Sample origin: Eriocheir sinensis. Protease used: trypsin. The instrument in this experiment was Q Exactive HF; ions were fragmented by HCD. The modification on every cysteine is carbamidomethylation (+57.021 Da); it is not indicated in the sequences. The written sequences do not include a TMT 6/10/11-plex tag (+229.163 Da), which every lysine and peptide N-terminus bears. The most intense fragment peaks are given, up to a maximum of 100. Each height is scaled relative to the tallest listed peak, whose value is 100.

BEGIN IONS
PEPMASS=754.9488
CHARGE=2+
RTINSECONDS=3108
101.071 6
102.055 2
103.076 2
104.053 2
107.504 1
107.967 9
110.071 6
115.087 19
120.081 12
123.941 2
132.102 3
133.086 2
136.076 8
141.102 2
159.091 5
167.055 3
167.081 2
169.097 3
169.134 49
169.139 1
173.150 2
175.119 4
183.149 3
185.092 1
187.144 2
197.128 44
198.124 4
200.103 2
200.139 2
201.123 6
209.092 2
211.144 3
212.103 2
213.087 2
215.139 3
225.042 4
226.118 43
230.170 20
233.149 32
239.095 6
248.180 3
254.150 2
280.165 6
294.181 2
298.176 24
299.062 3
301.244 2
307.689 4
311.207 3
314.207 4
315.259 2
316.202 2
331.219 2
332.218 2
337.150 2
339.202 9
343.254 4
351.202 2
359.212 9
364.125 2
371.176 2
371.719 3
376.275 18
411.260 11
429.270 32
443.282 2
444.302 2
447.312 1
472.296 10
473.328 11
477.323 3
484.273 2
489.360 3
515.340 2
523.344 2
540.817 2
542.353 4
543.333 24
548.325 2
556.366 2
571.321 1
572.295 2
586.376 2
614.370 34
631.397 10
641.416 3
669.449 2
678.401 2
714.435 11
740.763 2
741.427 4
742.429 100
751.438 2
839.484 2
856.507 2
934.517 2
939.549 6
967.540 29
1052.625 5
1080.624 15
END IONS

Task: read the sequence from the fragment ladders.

The 2+ precursor at m/z 754.9488 corresponds to a neutral mass of 1507.883 Da.

From a start of water plus a proton (19.018), the y ions read from the C-terminal end:
y1 132.102: +113.084 = L/I
y2 233.149: +101.047 = T
y3 332.218: +99.069 = V
y4 429.270: +97.052 = P
y5 542.353: +113.083 = L/I
From the last y ion to the intact peptide (MH+): 966.54 = a gap (residues unknown)

The b series is read from the N-terminus and starts from a proton (1.007):
b1 359.212: +358.205 = E with the terminal +229.16
b2 472.296: +113.084 = L/I
b3 543.333: +71.037 = A
b4 614.370: +71.037 = A
b5 742.429: +128.059 = Q
b6 839.484: +97.055 = P
b7 967.540: +128.056 = Q
b8 1080.624: +113.084 = L/I

The matched peptide reads ELAAQPQIPVTL and has a calculated mass of 1507.881 Da. These steps cannot tell L from I.

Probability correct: 0.99
Peak labels: b5 = 742.429; int PV-CO = 169.134; int PV = 197.128; int QP = 226.118; b4 = 614.370; y4 = 429.270; y2 = 233.149; b7 = 967.540; int PVT = 298.176; b3 = 543.333; tag ion = 230.170; b8 = 1080.624; a5 = 714.435; y4-H2O = 411.260; b2 = 472.296; b1 = 359.212; int PQI = 339.202; int VT = 201.123; immonium Q = 101.071; a7 = 939.549; int PVT-H2O = 280.165; a8 = 1052.625; y5 = 542.353; int QP-CO = 198.124; y3-H2O = 314.207; y2-H2O = 215.139; int IP = 211.144; int IP-CO = 183.149; y1 = 132.102; b6 = 839.484; int AQ = 200.103; y3 = 332.218; a4 = 586.376; a2 = 444.302; immonium E = 102.055; a3 = 515.340; a1 = 331.219